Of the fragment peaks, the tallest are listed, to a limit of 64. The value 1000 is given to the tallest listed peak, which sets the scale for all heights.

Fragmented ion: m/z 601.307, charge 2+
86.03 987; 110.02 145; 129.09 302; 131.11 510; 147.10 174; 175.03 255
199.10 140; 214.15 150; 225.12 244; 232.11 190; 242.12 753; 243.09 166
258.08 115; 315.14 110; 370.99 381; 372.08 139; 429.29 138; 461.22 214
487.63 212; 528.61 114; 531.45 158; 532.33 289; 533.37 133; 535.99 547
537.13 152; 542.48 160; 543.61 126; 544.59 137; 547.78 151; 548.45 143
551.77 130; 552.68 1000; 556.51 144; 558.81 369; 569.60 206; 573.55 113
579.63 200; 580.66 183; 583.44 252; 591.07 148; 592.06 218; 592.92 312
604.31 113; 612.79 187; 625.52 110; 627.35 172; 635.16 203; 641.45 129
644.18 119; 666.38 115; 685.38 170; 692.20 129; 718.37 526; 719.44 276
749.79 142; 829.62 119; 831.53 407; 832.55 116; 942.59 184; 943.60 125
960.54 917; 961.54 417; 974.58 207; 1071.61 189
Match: LQEIDAANAEK (near certain)
Modified residues: none
Monoisotopic mass: 1200.5986 Da
Intensity explained: 31%
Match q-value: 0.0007
Protein match: ATP-binding cassette sub-family F member 1 (TGME49_318710, A0A125YVQ4)
Residues: 337-347
Protein's organism: Toxoplasma gondii
Stretches of unproven order: L1-Q2, D5-A6, N8-E10
Assignments:
m/z 129.09: y1-H2O
m/z 147.10: y1
m/z 214.15: a2
m/z 225.12: b2-NH3
m/z 242.12: b2
m/z 461.22: y4
m/z 532.33: y5
m/z 533.37: y5 iso1
m/z 718.37: y7
m/z 719.44: y7 iso1
m/z 831.53: y8
m/z 832.55: y8 iso1
m/z 960.54: y9
m/z 961.54: y9 iso1

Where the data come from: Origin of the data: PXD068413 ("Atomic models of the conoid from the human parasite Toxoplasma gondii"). Origin (species): Toxoplasma gondii. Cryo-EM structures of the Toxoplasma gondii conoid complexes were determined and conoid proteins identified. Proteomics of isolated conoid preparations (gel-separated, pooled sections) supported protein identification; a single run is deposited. Digestion of the proteins employed trypsin. Mass spectrometer: Orbitrap Eclipse. MS2 resolution: low (0.5 m/z tolerance).